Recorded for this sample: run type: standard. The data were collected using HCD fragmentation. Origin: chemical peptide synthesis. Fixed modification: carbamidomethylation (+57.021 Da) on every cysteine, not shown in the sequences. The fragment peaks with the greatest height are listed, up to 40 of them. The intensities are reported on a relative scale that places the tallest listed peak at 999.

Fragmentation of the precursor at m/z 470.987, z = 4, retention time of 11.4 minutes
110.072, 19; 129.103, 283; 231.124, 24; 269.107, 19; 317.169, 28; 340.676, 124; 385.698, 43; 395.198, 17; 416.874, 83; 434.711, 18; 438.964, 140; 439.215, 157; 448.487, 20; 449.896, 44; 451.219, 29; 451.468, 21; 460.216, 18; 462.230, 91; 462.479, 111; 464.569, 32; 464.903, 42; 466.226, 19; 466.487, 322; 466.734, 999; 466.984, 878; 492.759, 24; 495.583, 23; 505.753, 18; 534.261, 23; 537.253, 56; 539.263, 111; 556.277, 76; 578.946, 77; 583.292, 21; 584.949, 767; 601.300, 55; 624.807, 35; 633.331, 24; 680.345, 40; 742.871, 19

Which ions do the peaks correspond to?
imm H 110.072, y1-H2O 129.103, int. HM 269.107, b5^2 317.169, y5^2 340.676, b6^2 385.698, y10^3 416.874, y14^4 438.964, y14^4 13C 439.215, y11^3 449.896, parent-H2O^4 466.487, parent-NH3^4 466.734, parent-NH3^4 13C 466.984, y12^3 495.583, y8^2 505.753, b4 534.261, b9^2 537.253, y13^3 539.263, y9^2 556.277, b14^3 578.946, y4 583.292, y14^3 584.949, b10^2 601.300, y10^2 624.807, b5 633.331, y5 680.345, y12^2 742.871

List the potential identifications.
KHMHVHTSDKPYICK
Est. probability: 0.99
Could also be: nothing close